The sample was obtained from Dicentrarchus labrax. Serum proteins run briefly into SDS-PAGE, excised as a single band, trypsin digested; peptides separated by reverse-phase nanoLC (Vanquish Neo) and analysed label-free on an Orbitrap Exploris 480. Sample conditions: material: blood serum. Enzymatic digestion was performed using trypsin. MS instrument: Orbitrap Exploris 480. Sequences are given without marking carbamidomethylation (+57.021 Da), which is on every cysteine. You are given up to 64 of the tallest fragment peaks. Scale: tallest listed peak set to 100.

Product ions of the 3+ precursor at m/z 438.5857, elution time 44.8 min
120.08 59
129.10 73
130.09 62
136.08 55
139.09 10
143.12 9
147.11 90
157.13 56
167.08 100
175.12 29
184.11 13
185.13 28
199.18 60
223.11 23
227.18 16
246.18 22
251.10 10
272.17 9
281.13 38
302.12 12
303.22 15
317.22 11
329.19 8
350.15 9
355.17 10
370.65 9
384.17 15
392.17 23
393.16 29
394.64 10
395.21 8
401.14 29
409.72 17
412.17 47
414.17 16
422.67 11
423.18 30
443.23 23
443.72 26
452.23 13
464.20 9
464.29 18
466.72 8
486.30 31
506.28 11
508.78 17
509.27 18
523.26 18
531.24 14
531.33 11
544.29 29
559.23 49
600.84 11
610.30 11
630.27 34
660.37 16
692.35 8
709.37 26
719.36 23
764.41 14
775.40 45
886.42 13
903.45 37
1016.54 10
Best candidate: IIALQDQ(+0.98)LDRK, 0.99
PTMs: deamidation on Q7
Formula: C57H100N16O19
Theoretical neutral mass: 1312.7351 Da
Share of listed intensity explained: 35%
Bond coverage: 9 of 10
Observed mass: 1312.735 Da
Order not shown by the fragments: L8-D9
Fragment assignments: 147.11: y1, 303.22: y2, 531.33: y4, 660.37: y5, 775.40: y6, 903.45: y7, 452.23: y7²⁺, 1016.54: y8, 508.78: y8²⁺, 544.29: y9²⁺, 600.84: y10²⁺, 227.18: b2, 129.10: y1-H2O, 130.09: y1-NH3, 886.42: y7-NH3, 443.23: y7-H2O²⁺, 443.72: y7-NH3²⁺, 199.18: a2